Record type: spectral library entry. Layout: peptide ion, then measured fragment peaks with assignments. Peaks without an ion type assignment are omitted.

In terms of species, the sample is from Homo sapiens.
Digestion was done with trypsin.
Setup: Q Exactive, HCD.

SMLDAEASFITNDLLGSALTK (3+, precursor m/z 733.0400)
<pre>
159.076; 6.6 "internal-AS"
173.092; 6.2 "internal-AE-CO"
187.071; 9.7 "internal-DA"
187.144; 6.7 "internal-IT-CO"
191.085; 49.7 "a2"
198.088; 10.2 "internal-TN-H2O"
201.087; 10.9 "internal-AE"
201.123; 13.8 "internal-LD-CO"
215.139; 11.9 "internal-IT"
216.098; 13.2 "internal-TN"
219.080; 46.4 "b2"
229.118; 13.6 "internal-LD"
230.077; 7.2 "internal-ND"
230.150; 6.5 "y2-H2O"
235.106; 7.2 "internal-SF"
248.161; 30.5 "y2"
316.112; 9.2 "internal-DAE"
329.181; 10.9 "internal-ITN"
331.125; 22.3 "internal-TND"
343.161; 8.1 "internal-NDL"
361.244; 13.2 "y3"
387.150; 7.4 "internal-DAEA"
414.272; 5.9 "y4-H2O"
432.282; 10.9 "y4"
444.207; 12.2 "internal-ITND"
447.187; 9.8 "b4"
519.312; 16.1 "y5"
558.320; 6.0 "y6-H2O"
576.336; 100.0 "y6"
647.266; 6.5 "b6"
689.420; 66.6 "y7"
718.302; 7.8 "b7"
787.327; 9.1 "b8-H2O"
802.504; 28.9 "y8"
805.336; 8.8 "b8"
917.535; 19.7 "y9"
934.388; 8.0 "b9-H2O"
952.400; 6.7 "b9"
1014.541; 6.4 "y10-NH3"
1031.574; 22.8 "y10"
1115.598; 9.1 "y11-NH3"
1132.621; 33.5 "y11"
1245.697; 7.7 "y12"
</pre>
Match confidence: high

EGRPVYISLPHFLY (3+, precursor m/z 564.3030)
<pre>
120.081; 85.2 "imm F"
136.076; 100.0 "imm Y"
173.128; 14.9 "internal-IS-CO"
182.081; 13.5 "y1"
197.128; 6.8 "internal-PV"
201.123; 16.8 "internal-IS"
207.124; 9.7 "internal-PH-CO"
233.164; 9.2 "internal-FL-CO"
235.119; 70.0 "internal-PH"
261.161; 7.3 "internal-FL"
285.133; 9.1 "internal-HF"
325.161; 6.8 "b3-H2O"
343.172; 11.8 "b3"
382.186; 20.5 "internal-PHF"
435.235; 9.9 "internal-SLPH"
495.274; 14.8 "y8²⁺"
511.301; 12.7 "a5"
521.283; 24.3 "b5-H2O"
539.295; 31.1 "b5"
579.291; 7.7 "y4"
625.337; 6.2 "b11²⁺"
673.392; 12.4 "internal-PVYISL"
674.362; 31.4 "a6"
676.346; 30.8 "y5"
684.343; 23.2 "b6-H2O"
702.357; 67.7 "b6"
787.443; 7.1 "a7"
815.437; 7.7 "b7"
876.458; 7.8 "y7"
884.460; 18.2 "b8-H2O"
902.471; 11.3 "b8"
1015.555; 6.4 "b9"
</pre>
Match confidence: high